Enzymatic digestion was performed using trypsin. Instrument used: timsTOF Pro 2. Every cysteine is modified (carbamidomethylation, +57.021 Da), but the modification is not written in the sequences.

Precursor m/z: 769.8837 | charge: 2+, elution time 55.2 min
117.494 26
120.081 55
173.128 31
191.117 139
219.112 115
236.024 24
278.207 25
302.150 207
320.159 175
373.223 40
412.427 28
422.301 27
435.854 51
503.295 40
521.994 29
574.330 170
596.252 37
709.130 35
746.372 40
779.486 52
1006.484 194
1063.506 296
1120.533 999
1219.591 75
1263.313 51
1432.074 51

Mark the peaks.
503.30: y5
574.33: y6 +A
746.37: y8 +GD
1006.48: y10 +PY
1063.51: y11 +G
1120.53: y12 +G
1219.59: y13 +V
219.11: b2 +AF
320.16: b3 +T
302.15: b3-H2O
191.12: a2
120.08: immonium F

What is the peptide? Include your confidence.
AFTVGGPYGDAGLTGR (prob. 99%)

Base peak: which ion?
m/z 1120.533 corresponds to y12, i.e. the last 12 residues (GGPYGDAGLTGR), charge 1+.